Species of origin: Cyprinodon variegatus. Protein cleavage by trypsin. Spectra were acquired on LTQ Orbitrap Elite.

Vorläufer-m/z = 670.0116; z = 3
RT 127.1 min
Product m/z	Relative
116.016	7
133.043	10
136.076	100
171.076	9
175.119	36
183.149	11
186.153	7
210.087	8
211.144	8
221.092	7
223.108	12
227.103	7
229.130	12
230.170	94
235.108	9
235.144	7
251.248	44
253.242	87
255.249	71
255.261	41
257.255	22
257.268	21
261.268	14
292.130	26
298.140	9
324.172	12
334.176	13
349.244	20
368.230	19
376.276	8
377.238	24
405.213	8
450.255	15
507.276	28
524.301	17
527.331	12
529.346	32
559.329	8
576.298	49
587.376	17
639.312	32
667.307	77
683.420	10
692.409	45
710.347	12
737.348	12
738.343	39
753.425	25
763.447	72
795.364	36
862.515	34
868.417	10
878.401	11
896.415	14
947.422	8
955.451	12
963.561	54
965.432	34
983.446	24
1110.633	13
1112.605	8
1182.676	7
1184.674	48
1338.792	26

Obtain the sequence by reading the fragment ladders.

Converting the precursor at m/z 670.0116 (3+) to neutral mass gives 2007.013 Da.

The y series goes from the C-terminus, and its starting value is water plus a proton (19.018):
y1 175.119: +156.101 = R
y 529.346: +354.227 = an open gap
y 692.409: +163.063 = Y
y 763.447: +71.038 = A
y 862.515: +99.068 = V
y 1112.605: +250.090 = a gap, perhaps S + Y
Intact peptide (MH+) less the final y ion: 895.42 = an open gap

b ions in order from the N-terminus, measured from a proton (1.007):
b2 450.255: +449.248 = a gap, perhaps G + Y, after taking off the terminal +229.16
b3 507.276: +57.021 = G
b4 667.307: +160.031 = C(+57.02)
b5 738.343: +71.036 = A
b6 795.364: +57.021 = G
b7 896.415: +101.051 = T
b8 983.446: +87.031 = S

Between the cleavages of b 983.446 and y 862.515, by the precursor mass: 163.07 = Y

What the steps support is [449.248 Da]GC[+57.0215]AGTSYVAY[354.227 Da]R; they leave the rest open.

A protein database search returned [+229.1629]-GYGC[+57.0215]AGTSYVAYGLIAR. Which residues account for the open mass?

Gap 449.248 -> [+229.1629]-GY (449.248)
Gap 354.227 -> GLIA (354.227)
The whole peptide comes to 2007.009 Da, against 2007.013 measured.

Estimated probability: 0.99
Labelled peaks:
C(cam) immonium	133.043
Y immonium	136.076
y1	175.119
y2-NH3	229.130
cleaved tag	230.170
internal-AYG	292.130
internal-YVA	334.176
internal-AYGL	405.213
b2	450.255
b3	507.276
y5	529.346
a4	639.312
b4	667.307
y6	692.409
a5	710.347
b5	738.343
y7	763.447
b6	795.364
y8	862.515
a7	868.417
b7-H2O	878.401
b7	896.415
a8	955.451
b8-H2O	965.432
b8	983.446
y10	1112.605